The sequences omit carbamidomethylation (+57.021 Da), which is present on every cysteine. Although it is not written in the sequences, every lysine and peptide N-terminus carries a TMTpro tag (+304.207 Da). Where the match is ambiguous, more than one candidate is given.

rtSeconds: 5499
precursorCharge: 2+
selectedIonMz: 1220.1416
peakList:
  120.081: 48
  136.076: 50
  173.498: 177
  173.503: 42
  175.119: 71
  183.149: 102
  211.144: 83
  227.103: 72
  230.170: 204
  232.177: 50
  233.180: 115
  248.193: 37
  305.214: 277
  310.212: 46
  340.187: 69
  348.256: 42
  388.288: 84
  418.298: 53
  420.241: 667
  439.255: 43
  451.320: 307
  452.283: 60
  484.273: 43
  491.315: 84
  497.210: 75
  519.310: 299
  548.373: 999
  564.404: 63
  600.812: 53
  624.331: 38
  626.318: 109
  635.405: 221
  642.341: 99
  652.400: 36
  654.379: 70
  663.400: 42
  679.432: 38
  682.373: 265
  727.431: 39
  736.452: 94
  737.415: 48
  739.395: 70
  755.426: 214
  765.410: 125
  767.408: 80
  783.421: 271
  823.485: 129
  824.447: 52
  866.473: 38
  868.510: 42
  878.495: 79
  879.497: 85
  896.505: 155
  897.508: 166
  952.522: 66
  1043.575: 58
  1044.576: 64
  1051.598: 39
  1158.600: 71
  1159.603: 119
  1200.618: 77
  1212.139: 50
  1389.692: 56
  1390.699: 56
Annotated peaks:
m/z 120.081: imm F
m/z 136.076: imm Y
m/z 305.214: cleaved tag
m/z 420.241: b1
m/z 451.320: y1
m/z 491.315: a2
m/z 519.310: b2
m/z 548.373: y2
m/z 635.405: y3
m/z 654.379: a3
m/z 682.373: b3
m/z 736.452: y4
m/z 755.426: a4
m/z 765.410: b4-H2O
m/z 783.421: b4
m/z 823.485: y5
m/z 868.510: a5
m/z 878.495: b5-H2O
m/z 879.497: b5-H2O+i
m/z 896.505: b5
m/z 897.508: b5+i
m/z 952.522: y6
m/z 1043.575: b6
m/z 1044.576: b6+i
m/z 1051.598: y7
m/z 1158.600: b7
Peptide candidates:
- DVYTIFDTEVESTSPK [0.99]
Mods: only the fixed ones
Chemical formula: C97[13C]14H173N19[15N]4O37
Precursor error: -1.1 ppm
Cleavages seen: 14 of 15
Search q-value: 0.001
Protein: Exocyst complex component (Exoc6b, A0ABK0M2U2)
Location: 248-263
Order not shown by the fragments: T8-E9

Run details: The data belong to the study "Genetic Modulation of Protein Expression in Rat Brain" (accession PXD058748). Sample source (organism): Rattus norvegicus. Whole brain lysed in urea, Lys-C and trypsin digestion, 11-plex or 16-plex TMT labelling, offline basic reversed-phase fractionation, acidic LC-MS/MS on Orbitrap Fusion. Sample conditions: material: whole brain. The digesting enzyme was trypsin. Spectra from Orbitrap Fusion, fragmentation method HCD.